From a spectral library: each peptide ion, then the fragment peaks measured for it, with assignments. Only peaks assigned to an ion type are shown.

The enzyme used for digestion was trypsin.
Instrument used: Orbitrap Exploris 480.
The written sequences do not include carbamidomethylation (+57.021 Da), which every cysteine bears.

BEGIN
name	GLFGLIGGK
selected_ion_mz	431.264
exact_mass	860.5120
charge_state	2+
1. 120.081(100) <immonium F>
2. 129.102(9) <y1-H2O>
3. 130.086(3) <y1-NH3>
4. 143.118(65) <a2>
5. 147.113(8) <y1>
6. 171.113(12) <b2>
7. 177.102(2) <int(FG-CO)>
8. 199.181(3) <int(LI-CO)>
9. 204.135(9) <y2>
10. 205.097(7) <int(FG)>
11. 227.176(1) <int(LI)>
12. 243.146(1) <y3-H2O>
13. 261.156(34) <y3>
14. 318.181(14) <b3>
15. 341.218(2) <int(GLIG)>
16. 347.208(1) <a4>
17. 374.240(23) <y4>
18. 375.204(3) <b4>
19. 487.324(11) <y5>
20. 544.345(57) <y6>
21. 691.413(63) <y7>
END
Chance of being right: 0.99

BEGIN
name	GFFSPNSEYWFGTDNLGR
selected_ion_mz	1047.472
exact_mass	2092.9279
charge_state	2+
1. 120.081(41) <immonium F>
2. 136.076(6) <immonium Y>
3. 175.119(7) <y1>
4. 177.102(11) <a2>
5. 184.108(2) <int(PN-CO)>
6. 205.097(11) <b2>
7. 207.113(3) <int(FS-CO)>
8. 212.103(10) <int(PN)>
9. 232.141(6) <y2>
10. 235.108(8) <int(FS)>
11. 281.125(2) <int(SPN-H2O)>
12. 299.135(6) <int(SPN)>
13. 345.224(3) <y3>
14. 352.166(12) <b3>
15. 421.188(3) <b4-H2O>
16. 428.178(8) <int(PNSE)>
17. 439.198(5) <b4>
18. 459.267(23) <y4>
19. 574.293(6) <y5>
20. 591.242(6) <int(PNSEY)>
21. 675.343(6) <y6>
22. 732.364(52) <y7>
23. 777.322(4) <int(PNSEYW)>
24. 879.432(59) <y8>
25. 1011.423(3) <b9-H2O>
26. 1065.511(76) <y9>
27. 1228.575(67) <y10>
28. 1339.599(3) <y11-H2O>
29. 1357.619(25) <y11>
30. 1444.648(26) <y12>
31. 1541.665(3) <y13-NH3>
32. 1558.693(18) <y13>
33. 1637.728(10) <y14-H2O>
34. 1655.744(100) <y14>
35. 1742.775(15) <y15>
END
Chance of being right: 0.99

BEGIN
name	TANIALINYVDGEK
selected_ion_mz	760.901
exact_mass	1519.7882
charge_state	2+
1. 129.102(3) <y1-H2O>
2. 136.076(3) <immonium Y>
3. 145.097(12) <a2>
4. 147.113(4) <y1>
5. 173.092(15) <b2>
6. 185.128(3) <int(IA)>
7. 186.087(3) <int(AN)>
8. 200.139(19) <int(NI-CO)>
9. 228.135(11) <int(NI)>
10. 278.114(3) <int(NY)>
11. 287.135(39) <b3>
12. 298.213(2) <int(IAL)>
13. 299.172(10) <int(ANI)>
14. 333.177(13) <y3>
15. 341.217(2) <int(LIN)>
16. 372.224(10) <a4>
17. 377.182(2) <int(NYV)>
18. 383.190(2) <b4-NH3>
19. 391.198(4) <int(INY)>
20. 400.219(8) <b4>
21. 412.256(5) <int(NIAL)>
22. 443.261(3) <a5>
23. 448.203(18) <y4>
24. 453.245(4) <b5-H2O>
25. 454.228(6) <b5-NH3>
26. 471.256(9) <b5>
27. 492.209(2) <int(NYVD)>
28. 504.284(2) <int(LINY)>
29. 547.272(13) <y5>
30. 566.330(2) <b6-H2O>
31. 567.313(4) <b6-NH3>
32. 584.340(5) <b6>
33. 710.335(15) <y6>
34. 807.352(5) <y7-NH3>
35. 824.378(42) <y7>
36. 937.462(51) <y8>
37. 1033.528(2) <y9-NH3>
38. 1050.545(56) <y9>
39. 1103.566(3) <y10-H2O>
40. 1121.583(100) <y10>
41. 1234.668(14) <y11>
42. 1348.711(8) <y12>
END
Chance of being right: 0.99

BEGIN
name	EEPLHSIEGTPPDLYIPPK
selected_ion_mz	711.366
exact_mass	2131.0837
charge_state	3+
1. 110.071(10) <immonium H>
2. 129.102(11) <y1-H2O>
3. 136.076(12) <immonium Y>
4. 147.113(6) <y1>
5. 201.123(4) <int(SI)>
6. 213.087(5) <int(PD)>
7. 231.098(10) <a2>
8. 241.082(4) <b2-H2O>
9. 244.166(13) <y2>
10. 259.093(5) <b2>
11. 310.140(6) <int(PPD)>
12. 341.218(62) <y3>
13. 423.224(6) <int(PPDL)>
14. 454.302(4) <y4>
15. 489.234(6) <int(PDLY)>
16. 586.287(16) <int(PPDLY)>
17. 588.279(7) <b5-H2O>
18. 602.320(3) <int(PDLYI)>
19. 606.288(5) <b5>
20. 675.308(7) <b6-H2O>
21. 677.361(7) <int(PLHSIE)>
22. 693.319(5) <b6>
23. 699.371(38) <int(PPDLYI)>
24. 730.451(4) <y6>
25. 788.394(10) <b7-H2O>
26. 806.405(4) <b7>
27. 845.482(5) <y7>
28. 917.436(10) <b8-H2O>
29. 935.445(5) <b8>
30. 942.530(38) <y8>
31. 974.455(9) <b9-H2O>
32. 992.468(8) <b9>
33. 1039.586(100) <y9>
34. 1075.503(22) <b10-H2O>
35. 1093.510(10) <b10>
END
Chance of being right: 0.99